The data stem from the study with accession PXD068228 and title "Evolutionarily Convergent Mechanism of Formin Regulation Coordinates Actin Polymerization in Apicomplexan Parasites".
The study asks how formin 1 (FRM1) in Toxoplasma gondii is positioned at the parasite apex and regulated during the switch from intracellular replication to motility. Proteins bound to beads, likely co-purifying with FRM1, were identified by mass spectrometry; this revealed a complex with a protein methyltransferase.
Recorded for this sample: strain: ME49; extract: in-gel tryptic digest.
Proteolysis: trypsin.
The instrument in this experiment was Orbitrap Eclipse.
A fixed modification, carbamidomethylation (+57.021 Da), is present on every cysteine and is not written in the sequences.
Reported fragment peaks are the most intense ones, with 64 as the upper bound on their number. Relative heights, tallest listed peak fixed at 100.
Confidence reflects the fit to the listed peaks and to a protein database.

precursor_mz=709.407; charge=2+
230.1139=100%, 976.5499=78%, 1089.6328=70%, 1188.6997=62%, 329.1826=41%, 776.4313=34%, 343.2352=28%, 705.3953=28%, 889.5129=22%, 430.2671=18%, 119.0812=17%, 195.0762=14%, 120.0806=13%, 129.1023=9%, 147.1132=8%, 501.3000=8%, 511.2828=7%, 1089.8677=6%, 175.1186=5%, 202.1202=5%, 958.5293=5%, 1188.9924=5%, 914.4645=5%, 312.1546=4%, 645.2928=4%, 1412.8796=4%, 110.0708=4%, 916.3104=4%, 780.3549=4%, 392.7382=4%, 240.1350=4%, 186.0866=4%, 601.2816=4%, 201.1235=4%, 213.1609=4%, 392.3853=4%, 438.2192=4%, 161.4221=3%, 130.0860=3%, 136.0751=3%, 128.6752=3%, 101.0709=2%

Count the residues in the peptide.
14 amino acid residues.

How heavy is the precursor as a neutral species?
1416.799 Da, which is the difference m/z − 1.00728 multiplied by 2.

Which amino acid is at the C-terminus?
K, that is, lysine.

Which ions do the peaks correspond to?
imm Q at 101.0709; imm F at 120.0806; y1-H2O at 129.1023; y1-NH3 at 130.0860; y1 at 147.1132; int(LS) at 201.1235; a2 at 202.1202; int(VL) at 213.1609; b2 at 230.1139; b3-NH3 at 312.1546; b3 at 329.1826; y3 at 343.2352; y4 at 430.2671; y5 at 501.3000; y7 at 705.3953; y8 at 776.4313; y9 at 889.5129; y10-H2O at 958.5293; y10 at 976.5499; y11 at 1089.6328; y12 at 1188.6997

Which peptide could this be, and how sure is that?
TQVLSLAGFASPVK, almost certain, 99%

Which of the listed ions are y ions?
y1, y3, y4, y5, y7, y8, y9, y10, y11 and y12.

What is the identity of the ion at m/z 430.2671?
The m/z 430.2671 peak is y4, meaning the last 4 residues (SPVK), charge 1+.